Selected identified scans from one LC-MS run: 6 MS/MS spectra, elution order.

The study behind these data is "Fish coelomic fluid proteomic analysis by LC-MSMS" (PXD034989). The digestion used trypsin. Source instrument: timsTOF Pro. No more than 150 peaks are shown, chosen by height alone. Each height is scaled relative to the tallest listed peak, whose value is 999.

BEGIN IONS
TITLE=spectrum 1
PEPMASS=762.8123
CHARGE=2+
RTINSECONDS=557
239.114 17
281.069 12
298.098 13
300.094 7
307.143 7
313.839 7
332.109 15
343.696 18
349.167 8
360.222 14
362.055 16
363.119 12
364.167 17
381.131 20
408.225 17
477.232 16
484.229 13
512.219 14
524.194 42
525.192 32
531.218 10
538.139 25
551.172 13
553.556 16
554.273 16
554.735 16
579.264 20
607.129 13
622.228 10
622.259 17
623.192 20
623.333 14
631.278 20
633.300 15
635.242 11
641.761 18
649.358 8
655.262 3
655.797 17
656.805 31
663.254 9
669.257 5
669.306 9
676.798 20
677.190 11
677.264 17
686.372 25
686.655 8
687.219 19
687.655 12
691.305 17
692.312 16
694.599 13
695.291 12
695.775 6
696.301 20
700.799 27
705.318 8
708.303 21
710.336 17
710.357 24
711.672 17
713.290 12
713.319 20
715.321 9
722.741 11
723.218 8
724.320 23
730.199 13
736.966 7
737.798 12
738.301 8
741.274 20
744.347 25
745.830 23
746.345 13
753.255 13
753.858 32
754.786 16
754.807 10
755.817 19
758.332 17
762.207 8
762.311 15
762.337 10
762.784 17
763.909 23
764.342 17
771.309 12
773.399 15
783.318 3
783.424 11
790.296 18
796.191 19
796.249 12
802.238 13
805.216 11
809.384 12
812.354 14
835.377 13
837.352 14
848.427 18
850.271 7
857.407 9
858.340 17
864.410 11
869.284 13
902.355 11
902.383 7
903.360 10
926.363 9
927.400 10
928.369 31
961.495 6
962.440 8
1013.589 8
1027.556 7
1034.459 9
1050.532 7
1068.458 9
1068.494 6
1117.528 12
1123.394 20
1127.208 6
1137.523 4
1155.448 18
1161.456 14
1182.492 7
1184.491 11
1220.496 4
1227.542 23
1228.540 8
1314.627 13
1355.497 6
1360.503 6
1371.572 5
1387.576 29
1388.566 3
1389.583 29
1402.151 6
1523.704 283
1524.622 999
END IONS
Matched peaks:
y2 +C[+57.0215]K: 307.143
y3 +G: 364.167
y4 +C[+57.0215]: 524.194
y6 +TV: 724.320
y8 +SD: 926.363
y11 +TIS: 1227.542
y12 +C[+57.0215]: 1387.576
b2 +HC[+57.0215]: 298.098
b4 +TI: 512.219
b8: 902.355
b10 +VC[+57.0215]: 1161.456
y10-H2O++: 554.735
b3-H2O: 381.131
b7-H2O: 783.318
b12-H2O: 1360.503
parent: 1524.622
b8 iso1: 903.360
y11 iso1: 1228.540
Shortlist:
1. HC[+57.0215]TISSDTVC[+57.0215]GC[+57.0215]K | 90%

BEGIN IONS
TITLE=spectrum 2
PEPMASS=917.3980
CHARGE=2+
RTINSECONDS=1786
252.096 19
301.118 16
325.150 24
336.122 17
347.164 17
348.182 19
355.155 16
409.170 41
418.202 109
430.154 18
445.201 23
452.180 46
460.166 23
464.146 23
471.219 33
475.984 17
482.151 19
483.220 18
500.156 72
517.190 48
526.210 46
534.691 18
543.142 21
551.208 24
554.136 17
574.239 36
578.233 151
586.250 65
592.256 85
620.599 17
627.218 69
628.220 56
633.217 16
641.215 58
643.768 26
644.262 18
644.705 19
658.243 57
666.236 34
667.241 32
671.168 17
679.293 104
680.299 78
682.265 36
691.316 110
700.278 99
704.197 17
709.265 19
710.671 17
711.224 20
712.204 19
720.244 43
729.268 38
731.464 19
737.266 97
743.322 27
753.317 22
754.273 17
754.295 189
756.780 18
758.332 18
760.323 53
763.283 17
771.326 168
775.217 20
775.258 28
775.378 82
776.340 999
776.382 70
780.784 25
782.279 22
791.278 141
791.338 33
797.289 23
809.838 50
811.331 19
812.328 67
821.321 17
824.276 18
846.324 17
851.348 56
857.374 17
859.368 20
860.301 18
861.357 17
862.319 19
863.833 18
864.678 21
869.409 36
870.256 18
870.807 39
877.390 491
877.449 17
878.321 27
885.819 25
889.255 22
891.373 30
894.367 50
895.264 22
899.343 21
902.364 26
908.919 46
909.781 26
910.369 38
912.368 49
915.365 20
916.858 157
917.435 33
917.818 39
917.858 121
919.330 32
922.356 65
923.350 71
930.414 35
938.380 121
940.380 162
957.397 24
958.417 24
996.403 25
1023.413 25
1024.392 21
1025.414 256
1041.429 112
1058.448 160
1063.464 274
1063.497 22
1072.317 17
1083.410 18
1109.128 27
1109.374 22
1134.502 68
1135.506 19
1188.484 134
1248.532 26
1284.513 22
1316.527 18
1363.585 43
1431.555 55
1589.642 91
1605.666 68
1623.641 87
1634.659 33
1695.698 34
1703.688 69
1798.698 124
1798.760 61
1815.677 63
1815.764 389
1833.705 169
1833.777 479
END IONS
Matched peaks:
y3 +SNK: 348.182
y5 +ED: 592.256
y6 +S: 679.293
y7 +P: 776.340
y8 +T: 877.390
y9 +W: 1063.464
y10 +A: 1134.502
y11 +N: 1248.532
y12 +D: 1363.585
b4: 471.219
b5 +D: 586.250
b6 +N: 700.278
b7 +A: 771.326
b8 +W: 957.397
b9 +T: 1058.448
y4-H2O: 445.201
y5-H2O: 574.239
y7-H2O: 758.332
y8-H2O: 859.368
y14-NH3: 1589.642
y15-NH3: 1703.688
b3-NH3: 325.150
b6-H2O: 682.265
b7-H2O: 753.317
b7-NH3: 754.295
b8-NH3: 940.380
b9-NH3: 1041.429
parent: 1833.777
internal EDNA: 430.154
y6 iso1: 680.299
y10 iso1: 1135.506
Shortlist:
1. LNNEDNAWTPSEDSNK | 99%

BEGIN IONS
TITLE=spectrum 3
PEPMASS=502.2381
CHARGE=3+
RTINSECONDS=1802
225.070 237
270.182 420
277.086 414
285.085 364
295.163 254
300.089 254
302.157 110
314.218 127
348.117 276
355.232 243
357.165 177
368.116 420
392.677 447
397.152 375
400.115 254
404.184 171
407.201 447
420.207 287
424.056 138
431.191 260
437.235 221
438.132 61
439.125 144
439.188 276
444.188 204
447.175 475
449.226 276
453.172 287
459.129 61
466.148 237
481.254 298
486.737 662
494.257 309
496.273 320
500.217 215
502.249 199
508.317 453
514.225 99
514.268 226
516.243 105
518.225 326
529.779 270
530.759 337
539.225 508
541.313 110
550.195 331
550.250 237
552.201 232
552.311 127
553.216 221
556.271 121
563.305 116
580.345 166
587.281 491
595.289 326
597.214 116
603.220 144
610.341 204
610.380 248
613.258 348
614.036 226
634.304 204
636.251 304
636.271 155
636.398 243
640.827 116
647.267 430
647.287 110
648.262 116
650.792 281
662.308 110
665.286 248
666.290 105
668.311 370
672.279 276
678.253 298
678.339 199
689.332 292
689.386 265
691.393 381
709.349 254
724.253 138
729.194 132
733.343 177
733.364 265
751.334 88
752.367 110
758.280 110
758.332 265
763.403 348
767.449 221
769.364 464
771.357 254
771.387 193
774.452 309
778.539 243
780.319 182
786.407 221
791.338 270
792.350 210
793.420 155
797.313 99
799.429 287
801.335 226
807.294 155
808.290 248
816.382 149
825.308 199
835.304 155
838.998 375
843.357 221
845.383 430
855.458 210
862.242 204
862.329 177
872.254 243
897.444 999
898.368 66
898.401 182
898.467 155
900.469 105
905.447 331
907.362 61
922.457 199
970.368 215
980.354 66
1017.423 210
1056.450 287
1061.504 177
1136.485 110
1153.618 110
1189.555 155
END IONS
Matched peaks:
y6: 769.364
y7 +K: 897.444
y7++: 449.226
y8++ +Y: 530.759
y9 +E: 1189.555
y9++: 595.289
y11++ +VE: 709.349
y6-H2O: 751.334
y10-H2O++: 650.792
Shortlist:
1. SVEEYKDC[+57.0215]YLAK | 90%

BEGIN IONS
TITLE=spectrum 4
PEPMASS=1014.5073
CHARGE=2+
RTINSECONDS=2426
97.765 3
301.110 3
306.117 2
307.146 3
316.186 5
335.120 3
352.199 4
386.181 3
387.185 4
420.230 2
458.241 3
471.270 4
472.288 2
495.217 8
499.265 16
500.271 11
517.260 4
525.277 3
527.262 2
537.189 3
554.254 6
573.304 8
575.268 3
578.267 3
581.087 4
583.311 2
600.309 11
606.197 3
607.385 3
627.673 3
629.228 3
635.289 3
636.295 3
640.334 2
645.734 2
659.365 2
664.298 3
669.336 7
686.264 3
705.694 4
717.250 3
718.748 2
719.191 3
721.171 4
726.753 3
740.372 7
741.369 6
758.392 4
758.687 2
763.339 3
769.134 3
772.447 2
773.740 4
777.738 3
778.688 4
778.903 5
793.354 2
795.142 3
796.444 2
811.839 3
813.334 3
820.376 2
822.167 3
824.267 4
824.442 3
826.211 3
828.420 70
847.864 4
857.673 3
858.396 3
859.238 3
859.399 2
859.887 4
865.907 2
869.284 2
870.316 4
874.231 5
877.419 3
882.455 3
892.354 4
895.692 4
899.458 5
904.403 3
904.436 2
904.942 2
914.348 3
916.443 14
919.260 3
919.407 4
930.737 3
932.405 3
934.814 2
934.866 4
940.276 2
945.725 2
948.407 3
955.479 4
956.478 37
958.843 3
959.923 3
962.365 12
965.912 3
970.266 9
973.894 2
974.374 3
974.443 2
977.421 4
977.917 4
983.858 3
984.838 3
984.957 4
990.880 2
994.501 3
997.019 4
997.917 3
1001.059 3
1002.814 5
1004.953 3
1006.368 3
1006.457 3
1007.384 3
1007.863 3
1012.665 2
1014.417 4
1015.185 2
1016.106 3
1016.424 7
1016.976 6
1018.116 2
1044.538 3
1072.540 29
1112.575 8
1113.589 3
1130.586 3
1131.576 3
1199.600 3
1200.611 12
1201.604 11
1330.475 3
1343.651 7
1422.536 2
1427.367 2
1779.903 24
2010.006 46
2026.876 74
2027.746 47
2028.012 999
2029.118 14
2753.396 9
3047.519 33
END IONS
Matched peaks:
y7: 573.304
y10 +PAS: 828.420
y11 +A: 899.458
y12 +G: 956.478
y14 +GV: 1112.575
y15 +S: 1199.600
y21: 1779.903
b3 +TFH: 386.181
b4 +L: 499.265
b5 +T: 600.309
b7 +SA: 758.392
b9 +AS: 916.443
b11 +GV: 1072.540
b13 +GA: 1200.611
b20++: 877.419
b6-H2O: 669.336
b7-H2O: 740.372
b10-H2O: 955.479
b14-H2O++: 640.334
a4: 471.270
parent: 2028.012
b4 iso1: 500.271
b7-H2O iso1: 741.369
b13 iso1: 1201.604
Shortlist:
1. TFHLTSAASGVGAPASGPGSAGK | 90%

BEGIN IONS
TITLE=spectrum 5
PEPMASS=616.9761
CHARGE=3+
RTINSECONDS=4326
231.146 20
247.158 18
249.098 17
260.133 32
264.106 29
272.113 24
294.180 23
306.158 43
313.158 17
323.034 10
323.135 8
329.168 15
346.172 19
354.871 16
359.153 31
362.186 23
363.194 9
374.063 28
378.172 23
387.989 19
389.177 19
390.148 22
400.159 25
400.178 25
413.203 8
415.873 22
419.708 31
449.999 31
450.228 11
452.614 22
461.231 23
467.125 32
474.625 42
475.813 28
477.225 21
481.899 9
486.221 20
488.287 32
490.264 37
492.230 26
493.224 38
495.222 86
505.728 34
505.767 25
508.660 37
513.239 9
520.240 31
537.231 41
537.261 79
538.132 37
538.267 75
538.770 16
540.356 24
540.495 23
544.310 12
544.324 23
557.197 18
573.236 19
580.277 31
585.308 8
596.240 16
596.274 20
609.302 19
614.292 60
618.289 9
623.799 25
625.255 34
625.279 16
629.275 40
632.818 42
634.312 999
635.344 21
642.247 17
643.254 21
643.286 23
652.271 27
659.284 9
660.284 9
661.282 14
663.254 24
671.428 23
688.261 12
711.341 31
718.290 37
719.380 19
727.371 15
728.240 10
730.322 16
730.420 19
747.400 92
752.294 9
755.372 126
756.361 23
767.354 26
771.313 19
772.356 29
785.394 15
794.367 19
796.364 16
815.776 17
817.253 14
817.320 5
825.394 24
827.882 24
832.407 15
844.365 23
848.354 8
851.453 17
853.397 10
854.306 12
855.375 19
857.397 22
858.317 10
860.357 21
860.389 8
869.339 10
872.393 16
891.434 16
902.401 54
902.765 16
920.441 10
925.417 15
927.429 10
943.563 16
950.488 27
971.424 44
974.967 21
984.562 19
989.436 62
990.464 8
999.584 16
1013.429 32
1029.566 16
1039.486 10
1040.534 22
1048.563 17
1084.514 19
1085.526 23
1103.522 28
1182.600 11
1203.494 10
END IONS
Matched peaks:
y3 +STR: 363.194
y4 +S: 450.228
y5 +S: 537.261
y6 +P: 634.312
y7 +L: 747.400
b4: 495.222
b6 +FL: 755.372
b7 +M[+15.9949]: 902.401
b8 +S: 989.436
y3-NH3: 346.172
y5-NH3: 520.240
y5-H2O++: 260.133
b3-H2O: 362.186
b8-H2O: 971.424
b8-H2O++: 486.221
b9-H2O: 1084.514
a6: 727.371
internal PSSS: 359.153
internal HDF: 400.159
b9-H2O iso1: 1085.526
Shortlist:
1. IEHDFLM[+15.9949]SLLPSSSTR | 90%

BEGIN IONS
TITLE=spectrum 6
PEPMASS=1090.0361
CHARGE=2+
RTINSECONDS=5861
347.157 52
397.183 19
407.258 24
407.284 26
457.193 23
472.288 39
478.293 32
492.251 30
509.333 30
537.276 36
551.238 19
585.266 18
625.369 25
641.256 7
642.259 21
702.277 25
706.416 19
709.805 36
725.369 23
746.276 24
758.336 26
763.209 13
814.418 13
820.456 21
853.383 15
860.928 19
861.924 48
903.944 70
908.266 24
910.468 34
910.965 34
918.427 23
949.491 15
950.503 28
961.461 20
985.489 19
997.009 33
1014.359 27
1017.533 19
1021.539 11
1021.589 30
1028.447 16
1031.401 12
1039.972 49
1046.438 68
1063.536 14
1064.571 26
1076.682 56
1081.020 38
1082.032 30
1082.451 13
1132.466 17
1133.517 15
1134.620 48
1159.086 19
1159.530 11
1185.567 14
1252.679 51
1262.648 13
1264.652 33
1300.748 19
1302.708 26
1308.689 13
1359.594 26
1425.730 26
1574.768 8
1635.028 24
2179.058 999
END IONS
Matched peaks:
y3 +FIK: 407.258
y4 +A: 478.293
y6 +DL: 706.416
y7 +N: 820.456
y8 +E: 949.491
y11 +ELA: 1262.648
y12 +Y: 1425.730
y15++ +SM[+15.9949]F: 903.944
b9: 1046.438
b10 +L: 1159.530
b12 +AE: 1359.594
b9-H2O: 1028.447
parent-H2O++: 1081.020
parent: 2179.058
Shortlist:
1. STAISM[+15.9949]FYELAENDLAFIK | 90%